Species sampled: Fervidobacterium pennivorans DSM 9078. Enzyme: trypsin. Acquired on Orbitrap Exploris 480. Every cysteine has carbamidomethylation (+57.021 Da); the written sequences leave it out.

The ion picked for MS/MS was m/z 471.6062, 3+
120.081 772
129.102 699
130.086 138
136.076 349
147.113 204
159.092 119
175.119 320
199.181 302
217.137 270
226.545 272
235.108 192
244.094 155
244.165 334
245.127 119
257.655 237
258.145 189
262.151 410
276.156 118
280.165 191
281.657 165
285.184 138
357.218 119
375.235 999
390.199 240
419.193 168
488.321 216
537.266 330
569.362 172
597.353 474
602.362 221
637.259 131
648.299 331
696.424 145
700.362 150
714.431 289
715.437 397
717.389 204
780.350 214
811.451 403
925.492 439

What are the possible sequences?
MIRPVVDNIISR
Match confidence: 0.99

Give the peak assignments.
* 175.119 = y1
* 262.151 = y2
* 375.235 = y3
* 488.321 = y4
* 602.362 = y5
* 717.389 = y6
* 597.353 = b5
* 696.424 = b6
* 811.451 = b7
* 925.492 = b8
* 245.127 = y2-NH3
* 700.362 = y6-NH3
* 217.137 = a2
* 569.362 = a5